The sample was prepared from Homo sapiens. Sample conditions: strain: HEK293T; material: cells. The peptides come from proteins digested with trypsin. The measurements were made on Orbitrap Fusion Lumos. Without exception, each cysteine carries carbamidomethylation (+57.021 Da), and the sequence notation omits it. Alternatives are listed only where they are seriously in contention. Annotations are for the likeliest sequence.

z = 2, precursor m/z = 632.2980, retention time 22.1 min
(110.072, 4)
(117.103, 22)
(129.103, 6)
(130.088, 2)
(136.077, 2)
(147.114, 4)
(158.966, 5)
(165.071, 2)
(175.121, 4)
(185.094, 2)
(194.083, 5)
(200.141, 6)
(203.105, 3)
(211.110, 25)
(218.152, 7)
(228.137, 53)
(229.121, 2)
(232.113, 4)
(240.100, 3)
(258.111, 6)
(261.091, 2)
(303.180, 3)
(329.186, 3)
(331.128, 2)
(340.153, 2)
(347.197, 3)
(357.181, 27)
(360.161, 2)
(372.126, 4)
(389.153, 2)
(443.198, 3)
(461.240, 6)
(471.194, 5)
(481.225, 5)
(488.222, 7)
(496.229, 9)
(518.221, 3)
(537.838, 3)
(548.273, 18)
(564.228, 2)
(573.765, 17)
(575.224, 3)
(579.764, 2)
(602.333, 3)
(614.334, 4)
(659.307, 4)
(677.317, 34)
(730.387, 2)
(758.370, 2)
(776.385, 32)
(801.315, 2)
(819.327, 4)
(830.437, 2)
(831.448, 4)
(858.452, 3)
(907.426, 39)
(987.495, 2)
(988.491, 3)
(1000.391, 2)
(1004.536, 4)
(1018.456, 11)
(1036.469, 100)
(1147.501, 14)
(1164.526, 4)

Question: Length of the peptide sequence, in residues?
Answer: 11 residues long.

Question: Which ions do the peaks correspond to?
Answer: 1036.47 y9, 228.14 b2, 907.43 y8, 677.32 y6, 776.39 y7, 357.18 b3, 211.11 b2-17, 548.27 y5, 573.77 y10-18^2, 1147.50 y10-17, 1018.46 y9-18, 488.22 b4, 218.15 y2, 129.10 y1-18, 200.14 a2, 461.24 y4, 258.11 internal-QE, 471.19 b4-17, 659.31 y6-18, 1164.53 y10, 147.11 y1, 347.20 y3, 240.10 internal-QE-18, 329.19 a3, 340.15 b3-17, 389.15 internal-QEM, 261.09 internal-EM, 130.09 y1-17, 360.16 internal-EMV, 758.37 y7-18, 331.13 internal-ESN, 229.12 internal-VE

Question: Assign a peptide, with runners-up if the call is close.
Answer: VQEMVESNEAK - near certain

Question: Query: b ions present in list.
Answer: b2, b3 and b4.